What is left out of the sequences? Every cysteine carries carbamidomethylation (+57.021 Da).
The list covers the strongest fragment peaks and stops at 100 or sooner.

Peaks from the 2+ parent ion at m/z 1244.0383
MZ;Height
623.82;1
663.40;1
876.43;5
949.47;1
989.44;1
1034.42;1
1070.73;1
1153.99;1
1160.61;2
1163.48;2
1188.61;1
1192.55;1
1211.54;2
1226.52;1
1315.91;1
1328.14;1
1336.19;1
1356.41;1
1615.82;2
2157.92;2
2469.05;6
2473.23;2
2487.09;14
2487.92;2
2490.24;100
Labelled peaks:
1211.54	y9
1034.42	b9
Best hit: SMIWDNTDAQNCEEMFNLLR (60%)

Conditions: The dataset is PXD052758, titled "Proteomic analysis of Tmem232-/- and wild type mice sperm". The sample is from Mus musculus. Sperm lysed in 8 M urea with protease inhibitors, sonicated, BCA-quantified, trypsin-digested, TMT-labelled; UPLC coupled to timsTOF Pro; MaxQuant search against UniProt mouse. Recorded for this sample: material: sperm from caudal epididymis; time: 8 weeks old; multiplexed genotypes: Tmem232 knockout and wild type. Digested with trypsin. Spectra were acquired on timsTOF Pro. Note that fragments of known charge are reported as if singly charged.